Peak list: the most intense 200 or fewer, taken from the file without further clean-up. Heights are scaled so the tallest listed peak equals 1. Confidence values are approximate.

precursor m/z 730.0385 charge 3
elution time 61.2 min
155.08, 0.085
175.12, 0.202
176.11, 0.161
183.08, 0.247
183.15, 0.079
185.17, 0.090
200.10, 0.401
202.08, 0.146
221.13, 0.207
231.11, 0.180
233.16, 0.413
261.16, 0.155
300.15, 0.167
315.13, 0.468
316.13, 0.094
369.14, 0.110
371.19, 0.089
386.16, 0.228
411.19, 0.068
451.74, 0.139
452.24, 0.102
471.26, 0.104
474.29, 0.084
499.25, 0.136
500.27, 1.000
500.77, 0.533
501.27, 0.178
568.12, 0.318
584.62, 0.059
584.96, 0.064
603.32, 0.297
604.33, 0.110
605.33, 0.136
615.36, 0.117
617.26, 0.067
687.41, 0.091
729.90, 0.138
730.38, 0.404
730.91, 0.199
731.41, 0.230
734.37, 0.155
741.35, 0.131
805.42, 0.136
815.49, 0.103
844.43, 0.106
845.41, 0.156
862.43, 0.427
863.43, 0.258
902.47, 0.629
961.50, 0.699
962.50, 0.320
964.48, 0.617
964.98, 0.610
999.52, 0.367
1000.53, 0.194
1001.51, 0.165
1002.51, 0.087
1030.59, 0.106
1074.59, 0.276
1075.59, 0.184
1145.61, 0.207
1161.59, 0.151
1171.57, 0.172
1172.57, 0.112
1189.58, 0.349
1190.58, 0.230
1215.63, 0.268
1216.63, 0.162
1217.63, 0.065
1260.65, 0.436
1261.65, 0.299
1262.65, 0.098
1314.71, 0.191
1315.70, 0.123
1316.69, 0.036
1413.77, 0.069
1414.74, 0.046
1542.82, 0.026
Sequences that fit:
1) IFPDRLSGDTSPPTTPSFPR [90%]
Modified residues: none
Formula: C98H150N26O31
Calculated mass: 2187.0960 Da
Matched intensity: 42%
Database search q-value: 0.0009
Protein: Lethal(3)malignant brain tumor-like protein 3 (L3mbtl3, Q8BLB7)
Species: Mus musculus
Precursor neutral mass: 2187.094 Da
Residues whose order the peaks leave open: I1-F2, P3-D9, T10-S11, P16-P19
Marked peaks: y9++ 500.27; y8 902.47; y18++ 964.48; y18++ M+1 964.98; y9++ M+1 500.77; a2 233.16; y9 999.52; b11 1189.58; y5 603.32; b11 M+1 1190.58; y1 175.12; y9 M+1 1000.53; y9++ M+2 501.27; b11-H2O 1171.57; internal-PTT 300.15; b9 1001.51; b2 261.16; a11 1161.59; y8++ 451.74; y7 805.42; b11-H2O M+1 1172.57; y5 M+1 604.33; y8++ M+1 452.24; b9 M+1 1002.51

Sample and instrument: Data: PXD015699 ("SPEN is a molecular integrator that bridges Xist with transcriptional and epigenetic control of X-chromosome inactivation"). Sample from Mus musculus. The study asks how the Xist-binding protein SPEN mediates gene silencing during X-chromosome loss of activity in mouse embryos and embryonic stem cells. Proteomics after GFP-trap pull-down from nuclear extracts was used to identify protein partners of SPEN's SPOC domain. Recorded for this sample: material: nuclear extract; extract: GFP-trap immunoprecipitate. Enzymatic digestion was performed using trypsin. These are HCD spectra acquired on Q Exactive HF-X.